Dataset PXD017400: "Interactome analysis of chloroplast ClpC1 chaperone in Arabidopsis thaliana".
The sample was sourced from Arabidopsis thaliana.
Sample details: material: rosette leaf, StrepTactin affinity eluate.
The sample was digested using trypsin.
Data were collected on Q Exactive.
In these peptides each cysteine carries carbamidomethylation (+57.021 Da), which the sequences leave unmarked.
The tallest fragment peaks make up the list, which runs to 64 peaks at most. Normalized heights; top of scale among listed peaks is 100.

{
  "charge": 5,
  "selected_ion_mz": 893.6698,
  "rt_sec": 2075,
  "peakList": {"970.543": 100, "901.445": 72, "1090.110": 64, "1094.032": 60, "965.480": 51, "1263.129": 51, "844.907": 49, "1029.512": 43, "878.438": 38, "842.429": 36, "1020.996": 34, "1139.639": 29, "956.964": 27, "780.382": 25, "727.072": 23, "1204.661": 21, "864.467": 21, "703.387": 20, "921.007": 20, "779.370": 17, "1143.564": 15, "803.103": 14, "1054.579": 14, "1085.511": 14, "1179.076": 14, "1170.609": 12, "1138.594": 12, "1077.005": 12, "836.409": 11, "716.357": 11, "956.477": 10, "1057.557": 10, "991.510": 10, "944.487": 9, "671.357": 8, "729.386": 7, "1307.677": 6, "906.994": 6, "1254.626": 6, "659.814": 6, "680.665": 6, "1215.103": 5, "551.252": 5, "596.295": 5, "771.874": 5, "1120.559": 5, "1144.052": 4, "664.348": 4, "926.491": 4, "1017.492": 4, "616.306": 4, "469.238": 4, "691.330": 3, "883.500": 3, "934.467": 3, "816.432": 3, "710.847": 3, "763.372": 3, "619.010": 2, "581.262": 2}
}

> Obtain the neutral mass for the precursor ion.
It comes to 4463.313 Da, via (m/z − 1.00728) × 5.

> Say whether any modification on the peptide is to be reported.
No reportable modification.

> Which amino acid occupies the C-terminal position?
Lysine, i.e. K.

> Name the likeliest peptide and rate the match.
SPVGQFLSQILVSHPHLVPAAVEQQLEQLQIDRDAEEQSK (high)

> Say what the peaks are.
b18++ = 970.543 | y15++ = 901.445 | b21++ = 1090.110 | y18++ = 1094.032 | y16++ = 965.480 | y22++ = 1263.129 | y14++ = 844.907 | y17++ = 1029.512 | y22+++ = 842.429 | y17-NH3++ = 1020.996 | b22++ = 1139.639 | y16-NH3++ = 956.964 | y13++ = 780.382 | b21+++ = 727.072 | b16++ = 864.467 | b20+++ = 703.387 | b17++ = 921.007 | y19++ = 1143.564 | b23+++ = 803.103 | b20++ = 1054.579 | y18-NH3++ = 1085.511 | y20++ = 1179.076 | y14-NH3++ = 836.409 | y12++ = 716.357 | y16-H2O++ = 956.477 | b10 = 1057.557 | b9 = 944.487 | b7 = 729.386 | y22-NH3++ = 1254.626 | y11++ = 659.814 | y13-NH3++ = 771.874 | b9-H2O = 926.491 | b6 = 616.306 | b5 = 469.238 | y6 = 691.330 | b8 = 816.432

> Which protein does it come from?
Alanine-tRNA ligase, putative (DUF760) (At1g48450, Q9LP80), residues 90 to 129; the same sequence is also encoded elsewhere (other genes: 3).